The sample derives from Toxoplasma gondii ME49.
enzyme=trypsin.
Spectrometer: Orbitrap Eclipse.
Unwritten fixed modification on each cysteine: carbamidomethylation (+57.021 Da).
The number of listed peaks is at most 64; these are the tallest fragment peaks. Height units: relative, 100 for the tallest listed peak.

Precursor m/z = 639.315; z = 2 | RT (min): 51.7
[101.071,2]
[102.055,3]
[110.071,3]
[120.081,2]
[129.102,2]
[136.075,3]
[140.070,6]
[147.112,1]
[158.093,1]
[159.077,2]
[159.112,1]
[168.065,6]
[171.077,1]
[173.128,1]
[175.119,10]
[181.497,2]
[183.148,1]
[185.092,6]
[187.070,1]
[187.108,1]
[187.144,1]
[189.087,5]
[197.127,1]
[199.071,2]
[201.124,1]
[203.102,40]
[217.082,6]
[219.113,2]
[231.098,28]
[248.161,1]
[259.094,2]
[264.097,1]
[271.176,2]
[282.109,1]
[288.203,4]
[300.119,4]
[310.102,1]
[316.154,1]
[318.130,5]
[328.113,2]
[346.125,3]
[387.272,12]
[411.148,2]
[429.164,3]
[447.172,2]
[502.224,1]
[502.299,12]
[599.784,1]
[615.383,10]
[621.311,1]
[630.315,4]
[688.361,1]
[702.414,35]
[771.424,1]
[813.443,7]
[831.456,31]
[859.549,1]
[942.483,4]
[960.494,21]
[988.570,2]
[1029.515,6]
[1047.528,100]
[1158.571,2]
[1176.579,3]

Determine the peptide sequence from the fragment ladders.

Precursor at m/z 639.315 and 2+, hence neutral mass 1276.615 Da.

y series from the C-terminal end, starting value H2O + H+ (19.018):
y1 175.119: +156.101 = R
y2 288.203: +113.084 = L/I
y3 387.272: +99.069 = V
y4 502.299: +115.027 = D
y5 615.383: +113.084 = L/I
y6 702.414: +87.031 = S
y7 831.456: +129.042 = E
y8 960.494: +129.038 = E
y9 1047.528: +87.034 = S
y10 1176.579: +129.051 = E
What is left from the last y ion to MH+: 101.04 = T

Starting from a proton (1.007), the b series reads from the N-terminus:
b2 231.098: +230.091 = possibly E + T, or M + V (order not shown)
b3 318.130: +87.032 = S
b4 447.172: +129.042 = E

Assigned peptide TESEESLDVLR, theoretical mass 1276.615 Da. Telling L from I takes more than these masses.

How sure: almost certain
Ion assignments: 102.055: immonium E, 158.093: y1-NH3, 173.128: internal-SL-CO, 175.119: y1, 189.087: internal-ES-CO, 199.071: internal-ES-H2O, 201.124: internal-SL, 203.102: a2, 217.082: internal-ES, 231.098: b2, 259.094: internal-EE, 271.176: y2-NH3, 288.203: y2, 300.119: b3-H2O, 318.130: b3, 328.113: internal-ESE-H2O, 346.125: internal-ESE, 387.272: y3, 429.164: b4-H2O, 447.172: b4, 502.299: y4, 615.383: y5, 630.315: p-H2O 2+, 702.414: y6, 813.443: y7-H2O, 831.456: y7, 942.483: y8-H2O, 960.494: y8, 1029.515: y9-H2O, 1047.528: y9, 1158.571: y10-H2O, 1176.579: y10